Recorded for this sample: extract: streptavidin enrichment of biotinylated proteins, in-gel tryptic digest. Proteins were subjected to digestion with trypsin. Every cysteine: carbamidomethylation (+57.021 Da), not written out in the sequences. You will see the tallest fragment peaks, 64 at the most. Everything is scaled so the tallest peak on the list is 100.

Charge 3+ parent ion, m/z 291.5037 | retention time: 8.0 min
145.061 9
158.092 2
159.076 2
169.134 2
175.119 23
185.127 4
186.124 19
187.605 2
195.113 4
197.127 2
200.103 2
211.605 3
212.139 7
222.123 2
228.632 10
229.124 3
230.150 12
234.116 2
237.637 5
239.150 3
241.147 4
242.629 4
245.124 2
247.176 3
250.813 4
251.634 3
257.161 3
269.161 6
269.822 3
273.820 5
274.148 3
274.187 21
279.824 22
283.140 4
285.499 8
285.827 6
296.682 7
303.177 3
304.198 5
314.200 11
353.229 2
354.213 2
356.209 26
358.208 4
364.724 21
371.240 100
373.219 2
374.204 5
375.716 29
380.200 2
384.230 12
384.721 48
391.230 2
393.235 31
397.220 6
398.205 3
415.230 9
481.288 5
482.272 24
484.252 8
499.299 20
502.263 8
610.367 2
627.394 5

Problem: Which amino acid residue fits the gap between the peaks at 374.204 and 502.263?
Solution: For a gap of 128.059, the match is glutamine (Q), with residue mass 128.059.

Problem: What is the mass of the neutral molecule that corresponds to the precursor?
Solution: 871.489 Da. Working: subtract the proton mass 1.00728 from the m/z, then multiply by 3.

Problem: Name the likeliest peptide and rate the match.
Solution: SGTKQPVR, 0.99

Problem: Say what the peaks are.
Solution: 145.06 [b2]; 158.09 [y1-17]; 159.08 [GT internal]; 169.13 [PV-28 internal]; 175.12 [y1]; 186.12 [y3^2+]; 187.61 [b4^2+]; 197.13 [PV internal]; 212.14 [TK-18 internal]; 230.15 [TK internal]; 242.63 [b5-18^2+]; 251.63 [b5^2+]; 257.16 [y2-17]; 274.19 [y2]; 285.50 [precursor-18^3+]; 285.83 [precursor-17^3+]; 314.20 [y5^2+]; 353.23 [y3-18]; 354.21 [y3-17]; 356.21 [y6-17^2+]; 358.21 [TKQ internal]; 364.72 [y6^2+]; 371.24 [y3]; 374.20 [b4]; 384.23 [y7-18^2+]; 384.72 [y7-17^2+]; 393.24 [y7^2+]; 415.23 [GTKQ internal]; 481.29 [y4-18]; 482.27 [y4-17]; 484.25 [b5-18]; 499.30 [y4]; 502.26 [b5]; 610.37 [y5-17]; 627.39 [y5]